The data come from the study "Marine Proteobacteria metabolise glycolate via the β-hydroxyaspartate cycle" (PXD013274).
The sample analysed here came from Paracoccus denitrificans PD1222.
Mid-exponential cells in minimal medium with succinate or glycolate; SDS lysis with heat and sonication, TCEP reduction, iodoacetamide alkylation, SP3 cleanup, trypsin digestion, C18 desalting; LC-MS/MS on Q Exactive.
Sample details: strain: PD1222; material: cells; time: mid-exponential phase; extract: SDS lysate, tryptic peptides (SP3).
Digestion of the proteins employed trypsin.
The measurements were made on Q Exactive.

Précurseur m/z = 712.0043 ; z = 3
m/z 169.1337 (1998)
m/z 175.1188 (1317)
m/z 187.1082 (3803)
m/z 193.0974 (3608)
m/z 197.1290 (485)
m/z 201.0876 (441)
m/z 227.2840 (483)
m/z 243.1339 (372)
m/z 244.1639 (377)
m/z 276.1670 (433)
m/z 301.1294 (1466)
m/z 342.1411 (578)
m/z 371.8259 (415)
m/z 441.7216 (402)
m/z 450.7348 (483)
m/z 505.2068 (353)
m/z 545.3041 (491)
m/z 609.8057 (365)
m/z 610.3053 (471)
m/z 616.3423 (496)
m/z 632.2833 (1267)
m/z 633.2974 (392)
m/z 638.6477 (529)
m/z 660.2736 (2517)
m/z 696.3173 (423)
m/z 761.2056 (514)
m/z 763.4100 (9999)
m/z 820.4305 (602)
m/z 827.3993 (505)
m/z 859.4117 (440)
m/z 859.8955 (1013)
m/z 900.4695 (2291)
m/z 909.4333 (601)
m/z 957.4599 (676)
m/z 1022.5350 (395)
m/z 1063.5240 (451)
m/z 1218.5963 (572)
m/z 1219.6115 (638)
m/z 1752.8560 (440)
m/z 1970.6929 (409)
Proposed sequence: GYPVTM(+15.99)NHPEATGFAAEVAR
Assignment confidence: probable, 90%
PTMs: oxidation on M6; Precursor mass error: -1.8 ppm; Bonds covered: 8 of 19; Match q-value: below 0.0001; Protein match: Amidohydrolase (Pden_0610, A1AZM8); Measured neutral mass: 2132.991 Da
Peak assignments: 175.1188 y1 | 545.3041 y5 | 616.3423 y6 | 763.4100 y7 | 820.4305 y8 | 1218.5963 y12 | 609.8057 y12²⁺ | 859.4117 y16²⁺ | 957.4599 y18²⁺ | 638.6477 y18³⁺ | 827.3993 y16-CH4SO²⁺ | 1752.8560 y17-CH4SO | 193.0974 a2 | 169.1337 internal PV-CO | 197.1290 internal PV | 201.0876 internal EA | 696.3173 internal PVTM(+15.99)NH | 610.3053 y12²⁺ 13C